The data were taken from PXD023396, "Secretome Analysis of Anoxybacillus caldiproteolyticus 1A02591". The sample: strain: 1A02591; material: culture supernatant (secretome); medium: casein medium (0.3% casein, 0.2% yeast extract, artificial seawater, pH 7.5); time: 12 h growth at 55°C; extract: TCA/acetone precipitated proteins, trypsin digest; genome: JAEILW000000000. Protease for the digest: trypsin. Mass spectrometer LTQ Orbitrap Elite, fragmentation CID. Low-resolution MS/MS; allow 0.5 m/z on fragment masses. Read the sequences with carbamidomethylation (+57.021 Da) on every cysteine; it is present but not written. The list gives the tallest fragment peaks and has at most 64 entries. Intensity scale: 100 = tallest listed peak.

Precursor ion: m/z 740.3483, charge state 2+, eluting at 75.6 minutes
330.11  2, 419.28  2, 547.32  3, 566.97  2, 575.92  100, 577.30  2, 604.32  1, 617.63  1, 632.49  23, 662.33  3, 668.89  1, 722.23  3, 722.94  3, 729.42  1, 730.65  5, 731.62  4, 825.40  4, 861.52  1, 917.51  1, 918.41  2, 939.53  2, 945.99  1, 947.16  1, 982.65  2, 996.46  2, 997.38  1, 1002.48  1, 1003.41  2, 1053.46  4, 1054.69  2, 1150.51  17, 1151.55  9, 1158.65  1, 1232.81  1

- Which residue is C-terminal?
  R (arginine).

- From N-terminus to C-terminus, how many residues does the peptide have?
  Peptide length = 13 residues.

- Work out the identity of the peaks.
  y3 (419.28); y4 (547.32); y5 (662.33); y6 (825.40); y7 (939.53); y8 (996.46); y9 (1053.46); y10 (1150.51); y10++ (575.92); y11++ (632.49); b3 (330.11); y10-H2O++ (566.97); y8 13C (997.38); y10 13C (1151.55)

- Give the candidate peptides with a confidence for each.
  TDLPGGNYDQLMR [0.99]

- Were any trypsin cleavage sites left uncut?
  Missed sites: 0.

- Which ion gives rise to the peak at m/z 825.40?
  The ion at m/z 825.40 is y6, corresponding to the last 6 residues (YDQLMR), charge 1+.